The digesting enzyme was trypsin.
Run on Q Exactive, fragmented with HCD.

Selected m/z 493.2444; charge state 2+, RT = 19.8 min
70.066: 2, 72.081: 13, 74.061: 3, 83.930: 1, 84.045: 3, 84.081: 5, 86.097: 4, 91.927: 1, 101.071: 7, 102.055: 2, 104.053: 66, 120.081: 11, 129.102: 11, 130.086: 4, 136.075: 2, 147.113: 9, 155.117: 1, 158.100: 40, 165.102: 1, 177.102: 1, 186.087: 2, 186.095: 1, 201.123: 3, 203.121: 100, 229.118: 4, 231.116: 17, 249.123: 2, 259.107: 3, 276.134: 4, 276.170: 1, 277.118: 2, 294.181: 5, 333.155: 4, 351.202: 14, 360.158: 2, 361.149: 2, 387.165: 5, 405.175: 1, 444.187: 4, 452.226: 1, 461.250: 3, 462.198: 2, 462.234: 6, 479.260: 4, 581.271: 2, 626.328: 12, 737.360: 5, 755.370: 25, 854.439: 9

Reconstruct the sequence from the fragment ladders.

From precursor m/z 493.2444 and charge 2+, the neutral mass comes to 984.474 Da.

We read the y series from the C-terminus, starting from water plus a proton (19.018):
y1 147.113: +128.095 = K
y2 294.181: +147.068 = F
y3 351.202: +57.021 = G
y4 479.260: +128.058 = Q
y5 626.328: +147.068 = F
y6 755.370: +129.042 = E
y7 854.439: +99.069 = V
Difference between MH+ and the last y ion: 131.04 = M

The b series goes from the N-terminus, and its starting value is a proton (1.007):
b2 231.116: +230.109 = tentatively E + T, or M + V, order unknown
b3 360.158: +129.042 = E

The peptide that matches is MVEFQGFK, with a calculated mass of 984.474 Da.

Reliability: confident, 99%
Assigned peaks:
- a2, 203.121
- immonium M, 104.053
- y6, 755.370
- b2, 231.116
- y3, 351.202
- immonium V, 72.081
- y5, 626.328
- y1-H2O, 129.102
- immonium F, 120.081
- y7, 854.439
- y1, 147.113
- immonium Q, 101.071
- y4-NH3, 462.234
- y2, 294.181
- y6-H2O, 737.360
- immonium K-NH3, 84.081
- EFQ-H2O internal, 387.165
- FQG internal, 333.155
- VE internal, 229.118
- y4, 479.260
- y1-NH3, 130.086
- FQ internal, 276.134
- VE-CO internal, 201.123
- y4-H2O, 461.250
- immonium E-H2O, 84.045
- EF-H2O internal, 259.107
- EFQG internal, 462.198
- QG internal, 186.087
- EF internal, 277.118
- EF-CO internal, 249.123
- immonium E, 102.055
- b3, 360.158
- y2-H2O, 276.170
- EFQ internal, 405.175